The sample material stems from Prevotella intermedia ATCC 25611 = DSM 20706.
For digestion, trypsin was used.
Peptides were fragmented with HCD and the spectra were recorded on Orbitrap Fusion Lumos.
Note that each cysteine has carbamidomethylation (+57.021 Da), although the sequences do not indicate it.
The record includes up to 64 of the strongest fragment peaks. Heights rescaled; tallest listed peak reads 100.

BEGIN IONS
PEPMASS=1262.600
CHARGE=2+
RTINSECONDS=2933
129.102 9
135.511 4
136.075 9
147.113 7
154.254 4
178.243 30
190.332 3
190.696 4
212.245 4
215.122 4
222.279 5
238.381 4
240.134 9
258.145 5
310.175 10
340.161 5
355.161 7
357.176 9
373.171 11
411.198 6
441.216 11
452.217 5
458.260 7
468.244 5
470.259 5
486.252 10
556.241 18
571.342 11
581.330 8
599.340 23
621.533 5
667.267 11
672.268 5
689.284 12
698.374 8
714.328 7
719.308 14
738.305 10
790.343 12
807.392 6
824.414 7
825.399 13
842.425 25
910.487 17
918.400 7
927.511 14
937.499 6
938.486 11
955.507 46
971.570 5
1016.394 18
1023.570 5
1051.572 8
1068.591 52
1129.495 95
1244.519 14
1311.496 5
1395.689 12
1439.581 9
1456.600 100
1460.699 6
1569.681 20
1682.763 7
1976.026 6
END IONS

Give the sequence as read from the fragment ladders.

The precursor ion (m/z 1262.600, charge 2+) has a neutral mass of 2523.185 Da.

y ladder as read from the C-terminus, with water plus a proton (19.018) as the base:
y1 147.113: +128.095 = K
y2 310.175: +163.062 = Y
y3 441.216: +131.041 = M
y4 556.241: +115.025 = D
y5 719.308: +163.067 = Y
y6 790.343: +71.035 = A
y7 918.400: +128.057 = Q
y9 1129.495: +211.095 = maybe N + P; order not shown
y10 1244.519: +115.024 = D
y12 1456.600: +212.081 = maybe D + P; order not shown
y13 1569.681: +113.081 = L/I
y14 1682.763: +113.082 = L/I
From: last y ion; to: whole peptide (MH+); difference: 841.43 = an unresolved gap

Here is the b series, read from the N-terminus and starting from a proton (1.007):
b2 258.145: +257.138 = maybe E + K, or R + T; order not shown
b3 373.171: +115.026 = D
b4 486.252: +113.081 = L/I
b5 599.340: +113.088 = L/I
b7 842.425: +243.085 = maybe D + Q, or E + N, or G + W; order not shown
b8 955.507: +113.082 = L/I
b9 1068.591: +113.084 = L/I
b 1395.689: +327.098 = an unresolved gap

These singly charged ions give only part of the sequence: [257.138 Da]DLL[243.085 Da]LL[212.081 Da]D[211.095 Da]QAYDMYK. Each L may be isoleucine.

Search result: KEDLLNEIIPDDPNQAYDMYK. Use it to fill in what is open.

Gap 257.138 -> KE (257.138)
Gap 243.085 -> NE (243.086)
Gap 212.081 -> PD (212.080)
Gap 211.095 -> PN (211.096)
Whole peptide: calculated 2523.184 Da, measured 2523.185.

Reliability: almost certain
Peak labels:
mz,ion
129.102,y1-H2O
136.075,immonium Y
147.113,y1
240.134,b2-H2O
258.145,b2
310.175,y2
340.161,PNQ internal
355.161,b3-H2O
357.176,LNE internal
373.171,b3
411.198,PNQA internal
441.216,y3
458.260,a4
468.244,b4-H2O
470.259,LLNE internal
486.252,b4
556.241,y4
571.342,a5
581.330,b5-H2O
599.340,b5
667.267,PDDPNQ internal
689.284,PNQAYD internal
719.308,y5
790.343,y6
824.414,b7-H2O
825.399,b7-NH3
842.425,b7
918.400,y7
927.511,a8
937.499,b8-H2O
938.486,b8-NH3
955.507,b8
1051.572,b9-NH3
1068.591,b9
1129.495,y9
1244.519,y10
1395.689,b12
1439.581,y12-NH3
1456.600,y12
1569.681,y13
1682.763,y14